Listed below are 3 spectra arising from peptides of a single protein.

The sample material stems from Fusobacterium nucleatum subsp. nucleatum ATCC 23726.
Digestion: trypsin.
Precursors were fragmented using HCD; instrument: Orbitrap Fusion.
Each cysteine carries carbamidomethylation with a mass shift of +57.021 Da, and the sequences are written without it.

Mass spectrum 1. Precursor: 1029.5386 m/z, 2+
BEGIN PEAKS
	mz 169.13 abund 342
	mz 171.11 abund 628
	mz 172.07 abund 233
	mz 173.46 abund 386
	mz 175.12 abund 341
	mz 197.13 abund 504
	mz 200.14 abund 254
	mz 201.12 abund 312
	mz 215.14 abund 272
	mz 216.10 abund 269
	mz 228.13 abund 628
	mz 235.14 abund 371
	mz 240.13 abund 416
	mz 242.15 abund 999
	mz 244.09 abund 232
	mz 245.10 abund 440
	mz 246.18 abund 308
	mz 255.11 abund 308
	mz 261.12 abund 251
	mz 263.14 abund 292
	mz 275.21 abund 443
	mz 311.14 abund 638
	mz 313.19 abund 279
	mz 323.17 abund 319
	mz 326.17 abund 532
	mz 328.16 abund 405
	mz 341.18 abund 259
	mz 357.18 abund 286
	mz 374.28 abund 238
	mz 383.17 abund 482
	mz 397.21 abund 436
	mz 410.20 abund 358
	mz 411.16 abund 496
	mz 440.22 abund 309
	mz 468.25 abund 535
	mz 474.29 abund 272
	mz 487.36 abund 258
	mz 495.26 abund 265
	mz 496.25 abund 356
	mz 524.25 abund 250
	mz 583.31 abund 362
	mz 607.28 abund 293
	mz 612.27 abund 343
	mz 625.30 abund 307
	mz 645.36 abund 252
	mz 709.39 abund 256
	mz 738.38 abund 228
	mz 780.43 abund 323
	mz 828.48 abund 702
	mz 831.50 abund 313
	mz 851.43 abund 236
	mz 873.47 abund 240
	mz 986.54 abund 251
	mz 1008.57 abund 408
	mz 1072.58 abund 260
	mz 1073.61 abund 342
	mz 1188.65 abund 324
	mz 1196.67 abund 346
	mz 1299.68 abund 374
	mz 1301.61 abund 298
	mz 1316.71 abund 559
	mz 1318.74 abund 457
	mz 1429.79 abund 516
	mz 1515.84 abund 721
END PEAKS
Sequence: GNTEGGLIQDEINETLVKK
Estimated probability: 99%
Assigned peaks: 172.07 (b2), 255.11 (b3-H2O), 275.21 (y2), 374.28 (y3), 487.36 (y4), 612.27 (b7-NH3), 831.50 (y7), 1188.65 (y10), 1299.68 (y11-NH3), 1316.71 (y11), 1429.79 (y12)
Probable co-eluting peptide: VAAAPVEAAPAATATTGGTTITSPM[Oxidation]PGSILDVK, 3+, precursor 1028.20. Ions: 171.11 (b2), 242.15 (b3), 246.18 (y2), 313.19 (b4), 474.29 (y4), 709.39 (b8), 780.43 (b9), 828.48 (y8)

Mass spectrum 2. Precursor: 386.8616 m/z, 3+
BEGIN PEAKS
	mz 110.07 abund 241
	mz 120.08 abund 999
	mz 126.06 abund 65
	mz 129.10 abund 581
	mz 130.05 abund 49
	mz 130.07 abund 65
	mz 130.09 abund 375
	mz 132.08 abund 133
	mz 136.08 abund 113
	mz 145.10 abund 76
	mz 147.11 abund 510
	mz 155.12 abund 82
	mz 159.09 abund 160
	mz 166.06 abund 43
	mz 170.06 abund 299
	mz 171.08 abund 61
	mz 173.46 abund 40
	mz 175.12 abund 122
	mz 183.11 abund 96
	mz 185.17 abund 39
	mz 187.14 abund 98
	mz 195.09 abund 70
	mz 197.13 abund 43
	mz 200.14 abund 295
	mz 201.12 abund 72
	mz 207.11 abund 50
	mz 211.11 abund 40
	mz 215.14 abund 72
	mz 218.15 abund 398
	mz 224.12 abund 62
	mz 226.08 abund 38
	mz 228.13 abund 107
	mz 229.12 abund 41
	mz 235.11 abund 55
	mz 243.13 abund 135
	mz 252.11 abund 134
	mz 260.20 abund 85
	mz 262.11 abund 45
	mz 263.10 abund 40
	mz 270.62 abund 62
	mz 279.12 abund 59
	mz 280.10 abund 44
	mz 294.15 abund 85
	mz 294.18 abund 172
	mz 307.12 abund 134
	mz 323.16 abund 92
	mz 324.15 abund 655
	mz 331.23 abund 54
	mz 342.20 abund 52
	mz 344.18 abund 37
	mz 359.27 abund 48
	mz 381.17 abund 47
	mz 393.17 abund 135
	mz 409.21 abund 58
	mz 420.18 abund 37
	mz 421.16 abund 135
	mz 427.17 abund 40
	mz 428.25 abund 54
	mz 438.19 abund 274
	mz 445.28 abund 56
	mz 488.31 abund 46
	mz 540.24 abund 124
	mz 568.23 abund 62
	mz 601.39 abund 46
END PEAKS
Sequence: WHNFENIAK
Estimated probability: 99%
Assigned peaks: 110.07 (H immonium), 120.08 (F immonium), 129.10 (y1-H2O), 130.09 (y1-NH3), 147.11 (y1), 159.09 (W immonium), 200.14 (y2-H2O), 201.12 (y2-NH3), 218.15 (y2), 228.13 (internal NI), 252.11 (internal HN), 324.15 (b2), 331.23 (y3), 420.18 (b3-H2O), 421.16 (b3-NH3), 428.25 (y4-NH3), 438.19 (b3), 445.28 (y4), 568.23 (b4-NH3)

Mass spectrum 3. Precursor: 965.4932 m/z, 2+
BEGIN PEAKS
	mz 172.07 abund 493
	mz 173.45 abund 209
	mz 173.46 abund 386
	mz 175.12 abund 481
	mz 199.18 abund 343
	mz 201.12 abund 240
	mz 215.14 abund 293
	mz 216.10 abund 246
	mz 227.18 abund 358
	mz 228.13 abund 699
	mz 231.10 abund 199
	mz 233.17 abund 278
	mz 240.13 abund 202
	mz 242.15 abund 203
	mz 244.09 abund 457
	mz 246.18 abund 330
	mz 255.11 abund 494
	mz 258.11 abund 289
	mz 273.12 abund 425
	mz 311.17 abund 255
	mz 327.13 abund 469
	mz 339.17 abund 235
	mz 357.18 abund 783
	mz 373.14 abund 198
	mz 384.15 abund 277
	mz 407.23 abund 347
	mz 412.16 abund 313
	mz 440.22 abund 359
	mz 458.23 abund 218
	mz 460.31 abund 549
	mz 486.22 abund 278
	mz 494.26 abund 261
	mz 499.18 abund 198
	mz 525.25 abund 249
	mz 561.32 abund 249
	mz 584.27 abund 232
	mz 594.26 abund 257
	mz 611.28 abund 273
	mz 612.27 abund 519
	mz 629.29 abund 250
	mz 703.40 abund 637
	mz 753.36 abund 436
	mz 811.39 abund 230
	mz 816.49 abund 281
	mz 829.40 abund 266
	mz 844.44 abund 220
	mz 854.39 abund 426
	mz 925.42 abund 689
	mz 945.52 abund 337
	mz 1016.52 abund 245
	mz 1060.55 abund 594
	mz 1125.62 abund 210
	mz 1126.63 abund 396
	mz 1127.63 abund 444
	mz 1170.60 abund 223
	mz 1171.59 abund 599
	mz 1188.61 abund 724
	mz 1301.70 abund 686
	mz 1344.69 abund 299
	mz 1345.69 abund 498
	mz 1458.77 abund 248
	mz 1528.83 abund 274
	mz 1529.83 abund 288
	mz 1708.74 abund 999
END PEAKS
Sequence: GNTEGGLIQDEINETLVK
Estimated probability: 99%
Assigned peaks: 172.07 (b2), 228.13 (internal GGL), 244.09 (internal EGG), 246.18 (y2), 255.11 (b3-H2O), 273.12 (b3), 357.18 (internal IQD), 373.14 (internal QDE), 384.15 (b4-H2O), 458.23 (internal INET), 460.31 (y4), 486.22 (internal IQDE), 499.18 (b6-NH3), 611.28 (b7-H2O), 612.27 (b7-NH3), 629.29 (b7), 703.40 (y6), 816.49 (y7), 945.52 (y8), 1060.55 (y9), 1170.60 (y10-H2O), 1171.59 (y10-NH3), 1188.61 (y10), 1301.70 (y11), 1528.83 (y14), 1529.83 (y14 isotope)

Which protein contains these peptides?
uroporphyrinogen-III C-methyltransferase (cobA, D5RAQ2).

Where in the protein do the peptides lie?
GNTEGGLIQDEINETLVK (59-76), GNTEGGLIQDEINETLVKK (59-77), WHNFENIAK (154-162).

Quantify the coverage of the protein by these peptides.
They cover 6% of the protein, 28 of its 485 residues.